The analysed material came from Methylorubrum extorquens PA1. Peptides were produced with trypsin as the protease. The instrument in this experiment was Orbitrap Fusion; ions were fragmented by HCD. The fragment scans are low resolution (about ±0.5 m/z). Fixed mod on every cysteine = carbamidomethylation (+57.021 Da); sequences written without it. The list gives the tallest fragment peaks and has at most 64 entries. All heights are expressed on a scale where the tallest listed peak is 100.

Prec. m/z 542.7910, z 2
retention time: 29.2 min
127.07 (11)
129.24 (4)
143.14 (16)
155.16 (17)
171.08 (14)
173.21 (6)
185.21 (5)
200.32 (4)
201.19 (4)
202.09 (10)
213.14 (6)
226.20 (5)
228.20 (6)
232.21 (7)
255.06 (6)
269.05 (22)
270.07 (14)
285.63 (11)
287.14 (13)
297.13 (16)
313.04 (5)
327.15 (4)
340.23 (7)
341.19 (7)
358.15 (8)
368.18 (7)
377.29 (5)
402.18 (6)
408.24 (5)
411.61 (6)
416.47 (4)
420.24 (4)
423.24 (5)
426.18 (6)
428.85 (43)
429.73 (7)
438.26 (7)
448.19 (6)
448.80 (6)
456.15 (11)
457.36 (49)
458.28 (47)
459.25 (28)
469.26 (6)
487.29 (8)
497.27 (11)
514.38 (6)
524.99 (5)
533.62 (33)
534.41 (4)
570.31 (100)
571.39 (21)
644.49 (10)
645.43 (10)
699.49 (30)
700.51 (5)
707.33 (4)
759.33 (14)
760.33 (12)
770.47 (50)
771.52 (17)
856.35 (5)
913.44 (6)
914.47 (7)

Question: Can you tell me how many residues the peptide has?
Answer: 12 residues.

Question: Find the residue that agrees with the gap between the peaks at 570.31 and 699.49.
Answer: With a residue mass of 129.04, glutamate (E) matches the gap of 129.18.

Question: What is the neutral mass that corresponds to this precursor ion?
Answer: From (m/z − 1.00728) × 2 we get 1083.567 Da.

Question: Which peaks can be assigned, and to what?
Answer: b_3 202.09; y_2 232.21; y_6++ 285.63; a_4 287.14; b_4-H2O 297.13; a_5 358.15; b_5-H2O 368.18; y_4 402.18; y_5-NH3 456.15; a_6 487.29; b_6-H2O 497.27; y_11++ 514.38; prec-H2O++ 533.62; y_6 570.31; y_6 13C 571.39; y_7 699.49; y_7 13C 700.51; y_8 770.47; y_8 13C 771.52

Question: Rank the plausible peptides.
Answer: GGSIAEPAAVGR
Conf.: secure, 99%
Other contenders: none close